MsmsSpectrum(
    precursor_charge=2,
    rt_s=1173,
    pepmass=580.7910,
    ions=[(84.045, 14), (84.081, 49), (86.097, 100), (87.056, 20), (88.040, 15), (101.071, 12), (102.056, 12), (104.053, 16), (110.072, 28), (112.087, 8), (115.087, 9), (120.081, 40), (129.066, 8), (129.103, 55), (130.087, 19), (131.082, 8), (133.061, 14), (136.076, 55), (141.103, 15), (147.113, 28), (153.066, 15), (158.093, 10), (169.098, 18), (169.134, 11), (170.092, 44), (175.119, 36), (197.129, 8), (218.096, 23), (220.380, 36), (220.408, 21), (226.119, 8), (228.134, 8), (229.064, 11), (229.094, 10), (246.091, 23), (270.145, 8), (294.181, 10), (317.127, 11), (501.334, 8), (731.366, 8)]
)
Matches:
* NMALNNNLEK, probability 0.90
Molecular formula: C47H81N15O17S | Theoretical neutral mass: 1159.5656 Da | Intensity explained: 46% | Backbone bonds with an ion: 4 of 9 | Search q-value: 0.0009 | Order not fixed by the main ion series: N1-M2, N5-E9
Assignments:
ion	m/z
y1	147.113
y6	731.366
b2	246.091
b3	317.127
y1-H2O	129.103
y1-NH3	130.087
b2-NH3	229.064
a1	87.056
a2	218.096
Imm-E-H2O	84.045
Imm-K-NH3	84.081
Imm-L/I	86.097
Imm-E	102.056
Imm-M	104.053

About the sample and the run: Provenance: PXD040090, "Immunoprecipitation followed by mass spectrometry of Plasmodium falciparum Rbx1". The origin of the sample is Plasmodium falciparum 3D7. The sample: genotype: episomal PfRbx1-myc expression; treatment: Myc-Trap immunoprecipitation; extract: anti-Myc immunoprecipitate eluate. Cleavage enzyme: trypsin. The instrument in this experiment was Q Exactive HF; ions were fragmented by HCD.